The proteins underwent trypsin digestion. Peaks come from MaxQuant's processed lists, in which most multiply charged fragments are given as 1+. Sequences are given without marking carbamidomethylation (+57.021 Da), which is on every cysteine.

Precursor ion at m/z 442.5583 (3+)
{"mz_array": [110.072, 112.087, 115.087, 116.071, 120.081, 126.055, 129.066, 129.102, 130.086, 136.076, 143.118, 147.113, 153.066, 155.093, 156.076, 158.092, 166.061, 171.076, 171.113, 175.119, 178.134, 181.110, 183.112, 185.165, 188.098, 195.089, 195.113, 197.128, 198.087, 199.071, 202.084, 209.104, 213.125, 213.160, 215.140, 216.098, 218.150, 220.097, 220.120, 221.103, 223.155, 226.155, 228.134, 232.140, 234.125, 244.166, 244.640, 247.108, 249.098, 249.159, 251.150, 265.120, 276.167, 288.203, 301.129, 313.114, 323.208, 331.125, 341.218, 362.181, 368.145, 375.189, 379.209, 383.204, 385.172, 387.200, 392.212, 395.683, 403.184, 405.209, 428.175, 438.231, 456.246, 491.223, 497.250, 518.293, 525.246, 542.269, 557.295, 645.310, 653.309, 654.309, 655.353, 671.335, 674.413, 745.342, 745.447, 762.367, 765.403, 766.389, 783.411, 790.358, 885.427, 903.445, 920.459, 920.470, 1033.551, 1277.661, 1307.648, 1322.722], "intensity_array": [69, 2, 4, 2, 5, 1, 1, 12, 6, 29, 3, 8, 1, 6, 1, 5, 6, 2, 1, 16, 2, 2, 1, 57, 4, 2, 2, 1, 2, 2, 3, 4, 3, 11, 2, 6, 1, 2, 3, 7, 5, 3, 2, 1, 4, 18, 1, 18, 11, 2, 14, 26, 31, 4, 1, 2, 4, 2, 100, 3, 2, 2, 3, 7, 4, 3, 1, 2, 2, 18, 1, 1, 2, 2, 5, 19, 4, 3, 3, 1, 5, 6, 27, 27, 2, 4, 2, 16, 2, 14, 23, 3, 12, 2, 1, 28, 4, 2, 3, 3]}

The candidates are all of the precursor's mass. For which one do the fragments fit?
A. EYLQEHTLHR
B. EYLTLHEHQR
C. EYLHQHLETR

EYLHQHLETR, option C. Number of matched b and y ions: 3 for A, 3 for B and 9 for C.

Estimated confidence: secure
Peak labels:
175.119  y1
276.167  y2
405.209  y3
518.293  y4
655.353  y5
783.411  y6
392.212  y6^2+
920.470  y7
1033.551  y8
158.092  y1-17
387.200  y3-18
765.403  y6-18
766.389  y6-17
383.204  y6-18^2+
525.246  b4-18
653.309  b5-18
790.358  b6-18
395.683  b6-18^2+
903.445  b7-18
265.120  a2
223.155  int LH-28
251.150  int LH
379.209  int LHQ
403.184  int HQH
542.269  int YLHQ
110.072  immonium H
112.087  immonium R-17
136.076  immonium Y